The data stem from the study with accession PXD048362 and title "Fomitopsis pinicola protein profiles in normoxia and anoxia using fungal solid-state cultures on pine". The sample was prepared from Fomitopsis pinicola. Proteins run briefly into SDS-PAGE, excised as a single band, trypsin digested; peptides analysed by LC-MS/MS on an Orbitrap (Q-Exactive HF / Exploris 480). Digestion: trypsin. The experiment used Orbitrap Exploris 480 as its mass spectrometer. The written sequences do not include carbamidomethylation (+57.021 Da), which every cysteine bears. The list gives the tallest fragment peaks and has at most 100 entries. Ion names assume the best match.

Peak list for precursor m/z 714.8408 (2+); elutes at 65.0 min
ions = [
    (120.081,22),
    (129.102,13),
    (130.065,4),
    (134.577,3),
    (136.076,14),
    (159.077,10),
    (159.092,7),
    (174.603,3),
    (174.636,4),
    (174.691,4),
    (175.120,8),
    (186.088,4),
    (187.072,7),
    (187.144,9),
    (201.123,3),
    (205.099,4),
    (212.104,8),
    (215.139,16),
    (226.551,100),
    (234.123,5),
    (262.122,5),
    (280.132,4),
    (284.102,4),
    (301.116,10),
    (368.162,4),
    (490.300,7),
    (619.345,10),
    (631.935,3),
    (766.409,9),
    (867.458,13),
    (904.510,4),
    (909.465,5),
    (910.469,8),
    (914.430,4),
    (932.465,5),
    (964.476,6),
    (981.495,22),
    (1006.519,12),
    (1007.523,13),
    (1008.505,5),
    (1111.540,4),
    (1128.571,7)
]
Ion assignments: 175.120: y1+ +R; 490.300: y4+ +TTI; 619.345: y5+ +E; 766.409: y6+ +F; 867.458: y7+ +T; 981.495: y8+ +N; 1128.571: y9+ +F; 187.072: b2+ +DA; 301.116: b3+ +N; 964.476: y8-NH3+; 1111.540: y9-NH3+; 159.077: a2+; 120.081: imm. F
Leading candidate: DANFNTFETTIR
Confidence: 0.99
Modified residues: none
Precursor mass error: -0.7 ppm
Explained intensity: 33%
Bonds covered: 8 of 11
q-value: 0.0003
Order taken from the database: D1-A2, T9-I11